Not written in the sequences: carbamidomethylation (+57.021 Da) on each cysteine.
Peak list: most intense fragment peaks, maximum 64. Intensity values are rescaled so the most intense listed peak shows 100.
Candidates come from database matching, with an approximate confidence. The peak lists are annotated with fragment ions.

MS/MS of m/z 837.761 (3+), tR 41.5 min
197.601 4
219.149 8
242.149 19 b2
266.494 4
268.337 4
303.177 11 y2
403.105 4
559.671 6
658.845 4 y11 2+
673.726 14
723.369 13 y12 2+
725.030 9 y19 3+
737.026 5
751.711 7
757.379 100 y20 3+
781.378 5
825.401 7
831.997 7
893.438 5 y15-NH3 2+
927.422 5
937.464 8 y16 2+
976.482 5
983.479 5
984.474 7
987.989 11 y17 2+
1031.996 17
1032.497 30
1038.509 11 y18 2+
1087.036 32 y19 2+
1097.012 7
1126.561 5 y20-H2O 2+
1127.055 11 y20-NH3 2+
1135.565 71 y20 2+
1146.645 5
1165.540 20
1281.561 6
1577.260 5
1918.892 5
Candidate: LQPPTTAEIDELAERSQSLEQR, probability 0.90
PTMs: none; Chemical formula: C105H175N31O40; Bond coverage: 8 of 21; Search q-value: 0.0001; Source protein: V-type proton ATPase subunit a (CTHT_0006730, G0RYH7); Taxon: Chaetomium thermophilum; Precursor neutral mass: 2510.261 Da; Stretches of unproven order: L1-Q2, A7-D10, L12-E20, Q21-R22

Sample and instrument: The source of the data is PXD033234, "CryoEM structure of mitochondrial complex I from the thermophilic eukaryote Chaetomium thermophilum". organism=Thermochaetoides thermophila. The sample: material: purified mitochondrial complex I. Digestion of the proteins employed trypsin. Peptides were fragmented with HCD and the spectra were recorded on Orbitrap Fusion Lumos.